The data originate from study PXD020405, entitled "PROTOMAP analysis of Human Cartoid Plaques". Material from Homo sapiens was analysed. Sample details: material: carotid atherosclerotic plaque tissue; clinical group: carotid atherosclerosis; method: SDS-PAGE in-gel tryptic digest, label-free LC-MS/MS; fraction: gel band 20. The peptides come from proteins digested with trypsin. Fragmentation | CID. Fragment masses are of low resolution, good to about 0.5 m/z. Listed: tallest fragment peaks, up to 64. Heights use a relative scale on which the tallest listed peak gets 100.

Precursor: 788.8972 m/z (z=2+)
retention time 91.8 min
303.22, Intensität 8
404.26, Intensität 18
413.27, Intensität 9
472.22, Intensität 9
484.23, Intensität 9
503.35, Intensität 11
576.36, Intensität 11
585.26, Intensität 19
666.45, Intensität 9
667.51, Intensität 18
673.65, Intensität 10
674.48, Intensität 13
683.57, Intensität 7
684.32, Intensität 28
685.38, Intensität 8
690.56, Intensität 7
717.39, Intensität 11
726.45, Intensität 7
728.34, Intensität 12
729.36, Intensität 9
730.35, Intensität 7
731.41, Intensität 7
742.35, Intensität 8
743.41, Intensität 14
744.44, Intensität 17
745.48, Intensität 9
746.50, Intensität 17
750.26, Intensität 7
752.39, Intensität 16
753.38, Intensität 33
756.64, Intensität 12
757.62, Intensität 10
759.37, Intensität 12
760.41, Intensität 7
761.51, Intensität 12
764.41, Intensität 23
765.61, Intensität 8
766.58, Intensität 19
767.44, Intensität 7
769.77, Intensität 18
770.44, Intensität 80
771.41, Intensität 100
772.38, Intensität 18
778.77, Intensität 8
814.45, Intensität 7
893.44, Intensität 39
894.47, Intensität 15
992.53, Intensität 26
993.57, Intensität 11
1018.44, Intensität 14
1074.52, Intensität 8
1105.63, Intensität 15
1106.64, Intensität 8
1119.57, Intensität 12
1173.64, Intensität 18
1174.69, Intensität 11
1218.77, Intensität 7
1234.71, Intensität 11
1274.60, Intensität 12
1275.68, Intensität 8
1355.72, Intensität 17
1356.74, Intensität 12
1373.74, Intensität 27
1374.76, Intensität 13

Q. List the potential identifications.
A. DQVELVENM(+15.99)VTVGK 0.99

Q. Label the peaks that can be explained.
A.
893.44	y8+
684.32	b6+
1373.74	b12+
992.53	y9+
764.41	y7+
585.26	b5+
667.51	y12++
404.26	y4+
1173.64	b10+
1355.72	b12-H2O+
894.47	y8+ isotope
1105.63	y10+
1374.76	b12+ isotope
1356.74	b12-H2O+ isotope
1274.60	b11+
503.35	y5+
1234.71	y11+
993.57	y9+ isotope
1174.69	b10+ isotope
666.45	b6-H2O+
472.22	b4+
1074.52	b9+
685.38	b6+ isotope
1106.64	y10+ isotope
1275.68	b11+ isotope
303.22	y3+
731.41	y13++